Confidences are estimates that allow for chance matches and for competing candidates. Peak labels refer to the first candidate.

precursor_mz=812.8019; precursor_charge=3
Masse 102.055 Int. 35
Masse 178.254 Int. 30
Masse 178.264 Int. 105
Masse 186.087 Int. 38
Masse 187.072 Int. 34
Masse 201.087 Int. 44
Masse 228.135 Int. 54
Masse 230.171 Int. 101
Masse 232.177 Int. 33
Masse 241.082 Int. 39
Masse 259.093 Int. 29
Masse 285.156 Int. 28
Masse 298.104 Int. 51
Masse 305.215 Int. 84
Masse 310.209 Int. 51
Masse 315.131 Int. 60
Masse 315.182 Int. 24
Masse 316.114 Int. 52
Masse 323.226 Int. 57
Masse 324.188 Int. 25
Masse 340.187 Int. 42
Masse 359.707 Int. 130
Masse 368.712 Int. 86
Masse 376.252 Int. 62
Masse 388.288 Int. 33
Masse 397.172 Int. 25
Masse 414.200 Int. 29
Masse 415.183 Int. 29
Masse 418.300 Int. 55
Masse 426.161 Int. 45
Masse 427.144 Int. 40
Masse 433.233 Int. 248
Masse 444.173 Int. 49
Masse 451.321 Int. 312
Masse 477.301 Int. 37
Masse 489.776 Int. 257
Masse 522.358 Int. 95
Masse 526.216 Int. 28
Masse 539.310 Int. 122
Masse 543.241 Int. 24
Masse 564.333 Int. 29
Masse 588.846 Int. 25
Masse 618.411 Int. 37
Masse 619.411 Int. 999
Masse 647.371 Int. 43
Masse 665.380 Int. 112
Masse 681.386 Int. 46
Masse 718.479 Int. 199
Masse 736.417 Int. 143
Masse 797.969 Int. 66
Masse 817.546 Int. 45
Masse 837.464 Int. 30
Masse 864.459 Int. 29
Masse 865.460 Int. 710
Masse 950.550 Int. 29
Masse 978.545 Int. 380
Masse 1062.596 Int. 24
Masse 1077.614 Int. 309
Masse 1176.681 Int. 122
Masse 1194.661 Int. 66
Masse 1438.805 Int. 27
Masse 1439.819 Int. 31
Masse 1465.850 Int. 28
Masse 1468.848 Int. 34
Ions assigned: E immonium = 102.055, internal QG = 186.087, internal GE = 187.072, internal AE = 201.087, internal VQ = 228.135, internal EE-H2O = 241.082, internal EE = 259.093, internal VQG = 285.156, internal GEE-H2O = 298.104, whole tag = 305.215, y3++ = 310.209, internal QGE = 315.131, internal GEE = 316.114, b1 = 376.252, internal VQGE = 414.200, internal GEEV = 415.183, internal QGEE = 444.173, y1 = 451.321, b2 = 477.301, y2 = 522.358, b3 = 564.333, y3 = 619.411, b4-H2O = 647.371, b4 = 665.380, y4 = 718.479, b5 = 736.417, y5 = 817.546, a6 = 837.464, b6 = 865.460, a7 = 950.550, b7 = 978.545, b8 = 1077.614, b9 = 1176.681
Call: (tmtpro)-ATSTAELVVQGEEVVPAK(tmtpro)
Assignment confidence: 99%
Formula: C95[13C]14H184N22[15N]4O35
Precursor mass error: +2.9 ppm
Explained intensity: 69%
Cleavages seen: 14 of 17
Organism: Mus musculus
Stretches of unproven order: Q10-E13

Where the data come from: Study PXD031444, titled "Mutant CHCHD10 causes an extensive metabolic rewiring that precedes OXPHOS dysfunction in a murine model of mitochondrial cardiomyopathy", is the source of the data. The sample material stems from Mus musculus. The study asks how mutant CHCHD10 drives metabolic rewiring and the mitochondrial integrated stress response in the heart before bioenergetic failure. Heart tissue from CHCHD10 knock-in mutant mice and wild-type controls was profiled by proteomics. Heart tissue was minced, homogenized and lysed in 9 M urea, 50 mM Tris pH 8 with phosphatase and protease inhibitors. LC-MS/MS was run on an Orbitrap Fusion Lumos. Sample details: material: heart. Peptides were generated by digestion with trypsin. Measured on Orbitrap Fusion Lumos (HCD).